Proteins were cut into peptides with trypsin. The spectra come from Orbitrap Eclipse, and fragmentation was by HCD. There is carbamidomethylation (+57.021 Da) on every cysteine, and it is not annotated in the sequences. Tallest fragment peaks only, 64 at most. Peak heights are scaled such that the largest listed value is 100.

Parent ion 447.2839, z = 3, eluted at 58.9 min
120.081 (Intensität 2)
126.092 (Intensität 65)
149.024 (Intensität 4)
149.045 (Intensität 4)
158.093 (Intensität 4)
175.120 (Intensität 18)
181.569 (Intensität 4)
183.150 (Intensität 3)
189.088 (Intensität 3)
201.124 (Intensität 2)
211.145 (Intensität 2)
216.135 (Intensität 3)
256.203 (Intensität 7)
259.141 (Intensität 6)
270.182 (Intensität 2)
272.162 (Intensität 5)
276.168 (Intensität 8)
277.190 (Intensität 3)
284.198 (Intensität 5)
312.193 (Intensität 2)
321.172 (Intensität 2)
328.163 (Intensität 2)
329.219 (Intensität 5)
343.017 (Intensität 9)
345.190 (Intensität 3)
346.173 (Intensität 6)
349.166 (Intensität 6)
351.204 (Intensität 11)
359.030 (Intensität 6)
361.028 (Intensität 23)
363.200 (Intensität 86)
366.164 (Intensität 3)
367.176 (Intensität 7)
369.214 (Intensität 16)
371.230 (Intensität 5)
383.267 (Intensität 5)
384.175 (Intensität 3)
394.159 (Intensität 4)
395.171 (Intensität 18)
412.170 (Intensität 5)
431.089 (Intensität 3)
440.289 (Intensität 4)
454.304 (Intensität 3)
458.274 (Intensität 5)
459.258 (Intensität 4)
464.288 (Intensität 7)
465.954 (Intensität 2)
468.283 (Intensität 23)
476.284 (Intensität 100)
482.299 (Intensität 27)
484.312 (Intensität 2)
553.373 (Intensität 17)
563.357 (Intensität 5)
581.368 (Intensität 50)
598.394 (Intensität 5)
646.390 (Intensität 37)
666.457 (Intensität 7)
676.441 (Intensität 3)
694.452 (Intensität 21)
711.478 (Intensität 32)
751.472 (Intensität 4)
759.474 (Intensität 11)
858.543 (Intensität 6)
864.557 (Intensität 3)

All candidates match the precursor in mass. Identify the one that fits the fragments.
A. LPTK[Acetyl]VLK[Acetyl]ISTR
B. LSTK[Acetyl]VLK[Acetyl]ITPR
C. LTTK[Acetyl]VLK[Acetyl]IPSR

(A)
For the b and y ions, the match counts are 13 for A, 3 for B and 2 for C.

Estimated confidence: 0.90
Fragment ions: 476.284 -> y4+, 363.200 -> y3+, 126.092 -> immonium K(ac)-NH3, 581.368 -> b5+, 646.390 -> y5+, 482.299 -> b4+, 468.283 -> internal-PTK[Acetyl]V, 694.452 -> b6+, 175.120 -> y1+, 553.373 -> a5+, 369.214 -> internal-PTK[Acetyl], 759.474 -> y6+, 351.204 -> internal-PTK[Acetyl]-H2O, 276.168 -> y2+, 464.288 -> b4-H2O+, 666.457 -> a6+, 259.141 -> y2-NH3+, 858.543 -> y7+, 346.173 -> y3-NH3+, 371.230 -> internal-TK[Acetyl]V, 458.274 -> y4-H2O+, 272.162 -> internal-TK[Acetyl], 284.198 -> a3+, 383.267 -> internal-K[Acetyl]VL, 563.357 -> b5-H2O+, 158.093 -> y1-NH3+, 751.472 -> internal-PTK[Acetyl]VLK[Acetyl], 459.258 -> y4-NH3+, 189.088 -> internal-ST, 454.304 -> a4+, 676.441 -> b6-H2O+, 345.190 -> y3-H2O+, 864.557 -> b7+, 183.150 -> a2+, 270.182 -> internal-K[Acetyl]V, 211.145 -> b2+, 201.124 -> internal-IS, 484.312 -> internal-TK[Acetyl]VL, 312.193 -> b3+